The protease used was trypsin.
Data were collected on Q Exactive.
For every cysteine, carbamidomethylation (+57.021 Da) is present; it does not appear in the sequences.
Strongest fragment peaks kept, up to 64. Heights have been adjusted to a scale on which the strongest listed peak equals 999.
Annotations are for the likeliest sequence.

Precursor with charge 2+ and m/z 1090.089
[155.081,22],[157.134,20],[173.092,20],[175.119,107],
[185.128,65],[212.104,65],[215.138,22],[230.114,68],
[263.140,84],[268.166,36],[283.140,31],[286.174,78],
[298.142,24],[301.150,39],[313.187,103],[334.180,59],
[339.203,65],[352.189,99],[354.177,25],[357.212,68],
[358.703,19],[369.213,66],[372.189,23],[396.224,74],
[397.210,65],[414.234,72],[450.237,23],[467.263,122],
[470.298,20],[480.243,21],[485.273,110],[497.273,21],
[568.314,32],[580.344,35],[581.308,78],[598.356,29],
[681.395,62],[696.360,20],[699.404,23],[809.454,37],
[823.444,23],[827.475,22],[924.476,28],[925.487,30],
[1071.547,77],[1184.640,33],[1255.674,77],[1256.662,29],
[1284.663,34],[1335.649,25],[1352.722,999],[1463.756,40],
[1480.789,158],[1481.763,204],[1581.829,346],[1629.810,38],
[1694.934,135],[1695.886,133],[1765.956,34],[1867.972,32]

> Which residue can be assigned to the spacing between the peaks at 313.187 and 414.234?
With a residue mass of 101.048, threonine (T) matches the gap of 101.047.

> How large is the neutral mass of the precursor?
2178.163 Da, the result of (m/z minus 1.00728) times 2.

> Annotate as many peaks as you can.
155.081	internal-TA-H2O
157.134	a2
173.092	internal-TA
175.119	y1
185.128	b2
212.104	internal-QT-H2O
215.138	internal-LT
230.114	internal-QT
268.166	internal-TAL-H2O
283.140	internal-AQT-H2O
286.174	internal-TAL
301.150	internal-AQT
313.187	b3
372.189	internal-AQTA
396.224	b4-H2O
397.210	b4-NH3
414.234	b4
467.263	b5-H2O
485.273	b5
580.344	b6-H2O
581.308	y5
598.356	b6
681.395	b7-H2O
699.404	b7
809.454	b8-H2O
823.444	y7
827.475	b8
924.476	y8
925.487	y17-NH3++
1071.547	y9
1184.640	y10
1255.674	y11
1352.722	y12
1463.756	y13-NH3
1480.789	y13
1581.829	y14
1694.934	y15
1765.956	y16

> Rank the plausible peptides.
LAQTALTQPALFTLEYATAR
Estimated confidence: 99%
Lower-ranked matches: none

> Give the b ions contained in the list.
b2, b3, b4, b5, b6, b7 and b8.